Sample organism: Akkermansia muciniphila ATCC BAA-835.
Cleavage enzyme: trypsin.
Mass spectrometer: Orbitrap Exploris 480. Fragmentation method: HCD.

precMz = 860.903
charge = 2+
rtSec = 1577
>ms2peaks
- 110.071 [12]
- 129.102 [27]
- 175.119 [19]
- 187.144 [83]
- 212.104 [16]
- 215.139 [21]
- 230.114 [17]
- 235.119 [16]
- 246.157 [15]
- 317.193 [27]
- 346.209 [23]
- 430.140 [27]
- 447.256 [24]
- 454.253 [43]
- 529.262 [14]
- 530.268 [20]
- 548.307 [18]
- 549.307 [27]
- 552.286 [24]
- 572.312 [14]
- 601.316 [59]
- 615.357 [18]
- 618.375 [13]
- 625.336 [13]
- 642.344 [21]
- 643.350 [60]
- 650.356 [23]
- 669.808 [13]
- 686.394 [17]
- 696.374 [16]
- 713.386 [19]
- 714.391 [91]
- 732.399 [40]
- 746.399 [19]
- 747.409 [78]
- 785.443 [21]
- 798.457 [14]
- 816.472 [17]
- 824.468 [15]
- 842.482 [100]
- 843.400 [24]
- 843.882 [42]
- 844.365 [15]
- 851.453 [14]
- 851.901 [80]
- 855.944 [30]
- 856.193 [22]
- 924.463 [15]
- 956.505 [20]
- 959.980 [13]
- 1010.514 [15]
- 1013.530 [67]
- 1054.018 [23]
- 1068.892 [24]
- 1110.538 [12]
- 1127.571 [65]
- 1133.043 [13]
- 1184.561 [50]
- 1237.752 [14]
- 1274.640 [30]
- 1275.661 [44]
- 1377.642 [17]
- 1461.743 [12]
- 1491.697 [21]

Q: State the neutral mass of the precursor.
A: Neutral mass: 1719.791 Da; formula: (m/z − 1.00728) × 2.

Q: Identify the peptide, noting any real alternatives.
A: QTNCFNGGNALFHAAR [confident, 99%]

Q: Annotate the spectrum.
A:
175.119,y_1
246.157,y_2
317.193,y_3
454.253,y_4
601.316,y_5
785.443,y_7
956.505,y_9
1013.530,y_10
1127.571,y_11
1274.640,y_12
1377.642,y_13
1491.697,y_14
230.114,b_2
1110.538,y_11-NH3
212.104,b_2-H2O
430.140,b_4-NH3
851.901,parent-H2O++
110.071,imm H